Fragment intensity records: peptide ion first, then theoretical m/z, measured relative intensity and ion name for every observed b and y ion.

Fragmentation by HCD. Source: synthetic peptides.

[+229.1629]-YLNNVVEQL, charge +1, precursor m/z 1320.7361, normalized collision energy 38
1. 393.234 [64] (b1)
2. 506.318 [31] (b2)
3. 620.361 [40] (b3)
4. 734.403 [100] (b4)
5. 833.472 [40] (b5)
6. 932.540 [15] (b6)
7. 1061.583 [9] (b7)

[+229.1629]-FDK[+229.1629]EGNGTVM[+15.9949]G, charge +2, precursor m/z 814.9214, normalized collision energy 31
1. 223.075 [16] (y2)
2. 322.143 [7] (y3)
3. 377.239 [8] (b1)
4. 492.266 [33] (b2)
5. 518.297 [4] (b5²⁺)
6. 575.319 [15] (b6²⁺)
7. 603.830 [14] (b7²⁺)
8. 651.277 [2] (y7)
9. 654.353 [74] (b8²⁺)
10. 703.888 [100] (b9²⁺)
11. 777.405 [36] (b10²⁺)
12. 849.523 [2] (b3)
13. 978.566 [5] (b4)
14. 1035.588 [2] (b5)
15. 1137.577 [8] (y9)
16. 1149.630 [4] (b6)
17. 1206.652 [2] (b7)
18. 1252.604 [3] (y10)
19. 1307.700 [5] (b8)
20. 1406.768 [8] (b9)

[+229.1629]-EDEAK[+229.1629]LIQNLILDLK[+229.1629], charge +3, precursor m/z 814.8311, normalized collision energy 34
1. 376.276 [47] (y1)
2. 474.240 [29] (b2)
3. 489.360 [72] (y2)
4. 516.292 [20] (b5²⁺)
5. 572.834 [47] (b6²⁺)
6. 604.387 [35] (y3)
7. 629.376 [55] (b7²⁺)
8. 693.406 [59] (b8²⁺)
9. 717.471 [66] (y4)
10. 750.427 [83] (b9²⁺)
11. 806.969 [100] (b10²⁺)
12. 830.555 [40] (y5)
13. 863.511 [54] (b11²⁺)
14. 920.053 [24] (b12²⁺)
15. 943.639 [12] (y6)
16. 977.567 [30] (b13²⁺)
17. 985.127 [11] (y13²⁺)
18. 1042.640 [11] (y14²⁺)
19. 1057.682 [13] (y7)

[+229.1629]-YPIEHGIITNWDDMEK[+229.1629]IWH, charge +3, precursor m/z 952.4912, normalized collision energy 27
1. 156.077 [100] (y1)
2. 342.156 [64] (y2)
3. 393.234 [46] (b1)
4. 406.753 [8] (y4²⁺)
5. 435.240 [11] (b5²⁺)
6. 455.240 [15] (y3)
7. 463.750 [73] (b6²⁺)
8. 520.292 [95] (b7²⁺)
9. 536.794 [25] (y6²⁺)
10. 576.834 [75] (b8²⁺)
11. 594.308 [34] (y7²⁺)
12. 603.370 [9] (b3)
13. 627.358 [28] (b9²⁺)
14. 651.821 [8] (y8²⁺)
15. 684.380 [30] (b10²⁺)
16. 732.413 [23] (b4)
17. 744.861 [10] (y9²⁺)
18. 777.419 [25] (b11²⁺)
19. 801.882 [12] (y10²⁺)
20. 812.498 [21] (y4)
21. 834.933 [31] (b12²⁺)
22. 852.406 [18] (y11²⁺)
23. 869.472 [16] (b5)
24. 892.446 [53] (b13²⁺)
25. 908.948 [19] (y12²⁺)
26. 941.541 [20] (y5)
27. 994.001 [20] (y14²⁺)
28. 1022.488 [16] (b15²⁺)
29. 1039.577 [14] (b7)
30. 1062.530 [9] (y15²⁺)
31. 1072.581 [20] (y6)
32. 1152.661 [18] (b8)
33. 1187.608 [19] (y7)
34. 1201.117 [34] (b16²⁺)
35. 1232.120 [55] (y18²⁺)
36. 1257.659 [60] (b17²⁺)
37. 1302.635 [28] (y8)
38. 1350.698 [75] (b18²⁺)
39. 1488.714 [16] (y9)
40. 1703.805 [11] (y11)

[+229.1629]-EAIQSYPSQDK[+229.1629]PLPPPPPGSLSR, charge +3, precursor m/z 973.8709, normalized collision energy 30
1. 175.119 [7] (y1)
2. 262.151 [1] (y2)
3. 357.201 [2] (y7²⁺)
4. 359.213 [15] (b1)
5. 405.727 [6] (y8²⁺)
6. 430.250 [19] (b2)
7. 454.253 [6] (y9²⁺)
8. 462.267 [2] (y4)
9. 502.780 [9] (y10²⁺)
10. 543.334 [20] (b3)
11. 616.341 [5] (y6)
12. 671.393 [19] (b4)
13. 713.394 [14] (y7)
14. 758.425 [19] (b5)
15. 786.477 [46] (y13²⁺)
16. 810.447 [25] (y8)
17. 843.991 [3] (y14²⁺)
18. 853.462 [40] (b11²⁺)
19. 901.988 [11] (b12²⁺)
20. 907.500 [28] (y9)
21. 908.020 [2] (y15²⁺)
22. 921.488 [25] (b6)
23. 951.536 [1] (y16²⁺)
24. 958.530 [55] (b13²⁺)
25. 1000.062 [15] (y17²⁺)
26. 1004.552 [100] (y10)
27. 1007.057 [6] (b14²⁺)
28. 1055.583 [3] (b15²⁺)
29. 1081.594 [5] (y18²⁺)
30. 1104.109 [1] (b16²⁺)
31. 1105.573 [2] (b8)
32. 1117.636 [7] (y11)
33. 1125.110 [5] (y19²⁺)
34. 1189.139 [4] (y20²⁺)
35. 1214.689 [41] (y12)
36. 1233.631 [3] (b9)
37. 1245.681 [3] (y21²⁺)
38. 1281.200 [4] (y22²⁺)
39. 1348.658 [30] (b10)
40. 1373.247 [3] (b22²⁺)
41. 1571.947 [3] (y13)
42. 1705.916 [2] (b11)
43. 1916.053 [2] (b13)
44. 1999.117 [2] (y17)

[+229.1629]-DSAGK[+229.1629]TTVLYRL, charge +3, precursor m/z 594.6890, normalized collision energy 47
1. 132.102 [7] (y1)
2. 288.203 [13] (y2)
3. 345.197 [78] (b1)
4. 432.229 [41] (b2)
5. 451.266 [24] (y3)
6. 459.276 [41] (b5²⁺)
7. 503.266 [21] (b3)
8. 509.800 [37] (b6²⁺)
9. 560.324 [100] (b7²⁺)
10. 564.350 [13] (y4)
11. 609.858 [43] (b8²⁺)
12. 666.400 [11] (b9²⁺)
13. 719.435 [6] (y11²⁺)
14. 764.466 [11] (y6)
15. 865.514 [11] (y7)
16. 1018.593 [3] (b6)

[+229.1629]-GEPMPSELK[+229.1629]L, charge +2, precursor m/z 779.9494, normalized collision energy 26
1. 287.192 [7] (b1)
2. 416.234 [100] (b2)
3. 458.289 [2] (y6²⁺)
4. 489.360 [10] (y2)
5. 513.287 [4] (b3)
6. 572.336 [3] (y8²⁺)
7. 602.444 [12] (y3)
8. 644.328 [22] (b4)
9. 714.402 [39] (b9²⁺)
10. 731.486 [3] (y4)
11. 915.571 [23] (y6)
12. 957.455 [8] (b7)
13. 1070.539 [5] (b8)
14. 1143.665 [39] (y8)

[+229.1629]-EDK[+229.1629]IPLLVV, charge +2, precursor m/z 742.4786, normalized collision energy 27
1. 217.155 [1] (y2)
2. 359.213 [3] (b1)
3. 472.794 [14] (b4²⁺)
4. 474.240 [7] (b2)
5. 521.321 [3] (b5²⁺)
6. 540.376 [7] (y5)
7. 577.863 [27] (b6²⁺)
8. 634.405 [79] (b7²⁺)
9. 683.939 [100] (b8²⁺)
10. 944.582 [9] (b4)
11. 1010.718 [4] (y7)
12. 1154.719 [1] (b6)
13. 1267.803 [1] (b7)

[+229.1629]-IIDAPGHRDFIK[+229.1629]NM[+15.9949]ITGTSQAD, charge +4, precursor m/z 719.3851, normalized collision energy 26
1. 134.045 [22] (y1)
2. 205.082 [48] (y2)
3. 333.140 [5] (y3)
4. 343.254 [4] (b1)
5. 420.173 [4] (y4)
6. 545.322 [3] (b8²⁺)
7. 571.365 [34] (b3)
8. 578.242 [3] (y6)
9. 602.835 [5] (b9²⁺)
10. 642.402 [4] (b4)
11. 646.044 [6] (b13³⁺)
12. 676.370 [5] (b10²⁺)
13. 695.056 [23] (b14³⁺)
14. 732.750 [52] (b15³⁺)
15. 766.433 [37] (b16³⁺)
16. 768.725 [5] (y19³⁺)
17. 785.440 [25] (b17³⁺)
18. 819.123 [46] (b18³⁺)
19. 848.133 [44] (b19³⁺)
20. 890.819 [100] (b20³⁺)
21. 914.498 [9] (b21³⁺)

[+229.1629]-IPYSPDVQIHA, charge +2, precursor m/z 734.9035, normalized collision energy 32
1. 227.114 [100] (y2)
2. 340.198 [17] (y3)
3. 343.254 [75] (b1)
4. 468.257 [7] (y4)
5. 563.780 [1] (y10²⁺)
6. 567.325 [11] (y5)
7. 603.370 [8] (b3)
8. 690.402 [46] (b4)
9. 779.405 [6] (y7)
10. 866.437 [4] (y8)
11. 902.482 [37] (b6)
12. 1001.551 [19] (b7)
13. 1029.500 [1] (y9)
14. 1126.553 [28] (y10)
15. 1129.609 [44] (b8)
16. 1242.693 [34] (b9)

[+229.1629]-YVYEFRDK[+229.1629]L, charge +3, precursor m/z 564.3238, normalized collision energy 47
1. 132.102 [2] (y1)
2. 380.748 [2] (y4²⁺)
3. 393.234 [100] (b1)
4. 454.282 [18] (y5²⁺)
5. 489.360 [35] (y2)
6. 492.302 [82] (b2)
7. 544.292 [2] (b6²⁺)
8. 601.806 [4] (b7²⁺)
9. 604.387 [18] (y3)
10. 649.869 [2] (y8²⁺)
11. 655.365 [31] (b3)
12. 784.408 [20] (b4)
13. 907.556 [1] (y5)
14. 931.476 [4] (b5)
15. 1199.662 [2] (y7)
16. 1202.604 [1] (b7)
17. 1298.731 [1] (y8)

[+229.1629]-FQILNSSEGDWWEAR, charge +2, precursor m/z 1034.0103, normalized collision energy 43
1. 175.119 [40] (y1)
2. 246.156 [50] (y2)
3. 375.199 [6] (y3)
4. 377.239 [67] (b1)
5. 505.297 [100] (b2)
6. 561.278 [9] (y4)
7. 618.381 [40] (b3)
8. 731.465 [17] (b4)
9. 747.357 [75] (y5)
10. 845.508 [12] (b5)
11. 919.406 [15] (y7)
12. 932.540 [4] (b6)
13. 1222.512 [6] (y10)
14. 1320.663 [9] (b10)
15. 1449.639 [4] (y12)